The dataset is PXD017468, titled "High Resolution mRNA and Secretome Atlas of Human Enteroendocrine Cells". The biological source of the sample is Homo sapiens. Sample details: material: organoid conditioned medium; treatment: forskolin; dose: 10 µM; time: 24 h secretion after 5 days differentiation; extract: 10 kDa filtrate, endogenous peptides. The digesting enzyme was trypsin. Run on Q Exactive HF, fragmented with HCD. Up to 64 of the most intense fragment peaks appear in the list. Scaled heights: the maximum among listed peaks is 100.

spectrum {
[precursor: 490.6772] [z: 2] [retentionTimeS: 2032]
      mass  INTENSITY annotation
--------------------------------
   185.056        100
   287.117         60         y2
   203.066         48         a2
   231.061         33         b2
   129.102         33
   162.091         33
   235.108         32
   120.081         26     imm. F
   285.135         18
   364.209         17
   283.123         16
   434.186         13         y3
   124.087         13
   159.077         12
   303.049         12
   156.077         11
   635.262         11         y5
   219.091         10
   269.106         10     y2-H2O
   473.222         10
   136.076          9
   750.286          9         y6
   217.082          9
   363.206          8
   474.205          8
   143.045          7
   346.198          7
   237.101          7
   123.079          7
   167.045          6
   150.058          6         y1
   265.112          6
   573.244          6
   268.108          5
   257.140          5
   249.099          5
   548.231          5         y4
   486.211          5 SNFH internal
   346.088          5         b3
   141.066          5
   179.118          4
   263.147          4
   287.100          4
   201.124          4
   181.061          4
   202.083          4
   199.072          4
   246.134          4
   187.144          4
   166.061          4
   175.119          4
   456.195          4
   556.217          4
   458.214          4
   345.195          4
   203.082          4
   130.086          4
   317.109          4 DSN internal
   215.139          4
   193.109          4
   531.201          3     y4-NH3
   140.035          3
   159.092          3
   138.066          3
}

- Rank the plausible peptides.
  {"DDDSNFHM": "99%"}